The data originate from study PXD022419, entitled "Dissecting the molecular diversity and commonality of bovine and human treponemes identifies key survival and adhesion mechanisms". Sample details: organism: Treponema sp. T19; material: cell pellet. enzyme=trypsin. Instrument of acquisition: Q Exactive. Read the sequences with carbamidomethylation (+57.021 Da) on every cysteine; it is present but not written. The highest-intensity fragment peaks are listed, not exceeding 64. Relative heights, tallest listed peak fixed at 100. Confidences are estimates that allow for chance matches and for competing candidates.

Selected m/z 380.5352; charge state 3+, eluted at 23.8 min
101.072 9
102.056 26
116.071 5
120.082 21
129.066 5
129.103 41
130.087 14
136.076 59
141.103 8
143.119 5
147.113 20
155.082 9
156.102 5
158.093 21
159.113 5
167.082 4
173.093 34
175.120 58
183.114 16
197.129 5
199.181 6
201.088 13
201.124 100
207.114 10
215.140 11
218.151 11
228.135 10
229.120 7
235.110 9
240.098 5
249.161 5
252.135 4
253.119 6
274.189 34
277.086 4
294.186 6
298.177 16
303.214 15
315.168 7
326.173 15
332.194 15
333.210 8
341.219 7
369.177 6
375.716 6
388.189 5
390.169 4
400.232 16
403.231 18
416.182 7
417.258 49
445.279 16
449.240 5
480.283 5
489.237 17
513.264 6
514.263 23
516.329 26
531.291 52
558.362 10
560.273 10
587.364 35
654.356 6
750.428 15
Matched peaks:
m/z 175.12: y1+ +R
m/z 303.21: y2+ +K
m/z 417.26: y3+ +N
m/z 516.33: y4+ +V
m/z 587.36: y5+ +A
m/z 294.19: y5++
m/z 750.43: y6+ +Y
m/z 375.72: y6++
m/z 277.09: b2+ +M[Oxidation]E
m/z 390.17: b3+ +L
m/z 158.09: y1-NH3+
m/z 400.23: y3-NH3+
m/z 326.17: b3-CH4SO+
m/z 489.24: b4-CH4SO+
m/z 560.27: b5-CH4SO+
m/z 102.06: immonium E
m/z 136.08: immonium Y
Suggested sequence: M[Oxidation]ELYAVNKR
Estimated confidence: 99%
Runners-up: -
PTMs: oxidation on M1 | Theoretical neutral mass: 1138.5805 Da | Mass error: +2.9 ppm | Matched intensity: 37% | Cleavages seen: 7 of 8 | Protein match: Solute-binding protein family 5 domain-containing protein (HMPREF9195_01701, A0AA87NNS8) | Measured neutral mass: 1138.584 Da | Residues the ladder does not order: M1-E2